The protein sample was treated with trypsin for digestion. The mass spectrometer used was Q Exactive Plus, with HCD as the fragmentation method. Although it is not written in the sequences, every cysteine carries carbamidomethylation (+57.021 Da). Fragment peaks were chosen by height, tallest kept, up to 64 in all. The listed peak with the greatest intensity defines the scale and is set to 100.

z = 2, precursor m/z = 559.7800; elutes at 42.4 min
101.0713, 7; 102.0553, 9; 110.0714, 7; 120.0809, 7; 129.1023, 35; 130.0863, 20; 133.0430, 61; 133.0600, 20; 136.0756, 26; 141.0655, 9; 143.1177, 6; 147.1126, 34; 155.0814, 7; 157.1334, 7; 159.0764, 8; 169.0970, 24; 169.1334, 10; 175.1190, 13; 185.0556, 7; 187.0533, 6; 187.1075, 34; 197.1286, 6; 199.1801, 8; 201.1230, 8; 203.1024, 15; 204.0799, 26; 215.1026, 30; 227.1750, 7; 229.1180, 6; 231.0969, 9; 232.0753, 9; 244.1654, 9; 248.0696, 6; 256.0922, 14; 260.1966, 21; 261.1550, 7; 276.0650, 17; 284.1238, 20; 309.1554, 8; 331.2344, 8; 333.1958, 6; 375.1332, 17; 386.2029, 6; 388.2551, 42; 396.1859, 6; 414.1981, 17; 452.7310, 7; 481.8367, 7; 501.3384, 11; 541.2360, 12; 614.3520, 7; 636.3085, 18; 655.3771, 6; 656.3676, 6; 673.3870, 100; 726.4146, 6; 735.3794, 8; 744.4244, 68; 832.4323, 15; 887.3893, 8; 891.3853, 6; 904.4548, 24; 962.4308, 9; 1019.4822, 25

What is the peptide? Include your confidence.
VDCAN[+0.9840]GIGALK
Est. probability: 0.95
Next best: none

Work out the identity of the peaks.
147.1126 = y1; 260.1966 = y2; 331.2344 = y3; 388.2551 = y4; 501.3384 = y5; 673.3870 = y7; 744.4244 = y8; 904.4548 = y9; 452.7310 = y9²⁺; 1019.4822 = y10; 215.1026 = b2; 375.1332 = b3; 129.1023 = y1-H2O; 130.0863 = y1-NH3; 187.1075 = a2; 204.0799 = internal-CA-CO; 232.0753 = internal-CA; 248.0696 = internal-DC-CO; 276.0650 = internal-DC; 133.0430 = imm C(cam)

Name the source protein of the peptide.
Phosphoacetylglucosamine mutase (PGM3, O95394), residues 210 to 220.

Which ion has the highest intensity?
You are looking at y7 at m/z 673.3870, which corresponds to the last 7 residues (NGIGALK), charge 1+.

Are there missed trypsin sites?
None present.

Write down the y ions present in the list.
y1, y2, y3, y4, y5, y7, y8, y9 and y10.